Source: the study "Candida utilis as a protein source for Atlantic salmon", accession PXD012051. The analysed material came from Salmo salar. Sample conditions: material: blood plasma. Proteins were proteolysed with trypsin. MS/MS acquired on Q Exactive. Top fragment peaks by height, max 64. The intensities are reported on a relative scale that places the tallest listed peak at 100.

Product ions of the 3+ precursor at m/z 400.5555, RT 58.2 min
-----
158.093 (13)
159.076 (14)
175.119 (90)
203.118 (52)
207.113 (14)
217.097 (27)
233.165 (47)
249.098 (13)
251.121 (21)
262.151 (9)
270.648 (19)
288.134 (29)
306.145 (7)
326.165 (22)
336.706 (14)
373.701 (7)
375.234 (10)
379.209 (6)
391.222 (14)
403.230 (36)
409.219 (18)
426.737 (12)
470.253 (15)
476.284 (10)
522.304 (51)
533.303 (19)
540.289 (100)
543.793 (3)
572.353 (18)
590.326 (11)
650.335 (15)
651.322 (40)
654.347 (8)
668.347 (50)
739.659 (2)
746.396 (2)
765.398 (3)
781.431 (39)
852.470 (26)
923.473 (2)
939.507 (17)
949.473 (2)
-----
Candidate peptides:
* IFSALQHLDR	confident, 99%
Modified residues: none
Chemical formula: C54H86N16O15
Precursor error: -1.0 ppm
Matched intensity: 66%
Bonds covered: 8 of 9
Order not fixed by the main ion series: L8-D9
Peak identities: y1-NH3 (158.09), internal-SA (159.08), y1 (175.12), a2 (233.17), y4++ (270.65), internal-FSA-H2O (288.13), internal-FSA (306.15), y5-NH3++ (326.17), internal-LQH (379.21), y6++ (391.22), y3 (403.23), y7++ (426.74), y8++ (470.25), y4 (540.29), y9++ (543.79), y5-H2O (650.34), y5-NH3 (651.32), y5 (668.35), y6 (781.43), y7 (852.47), y8 (939.51)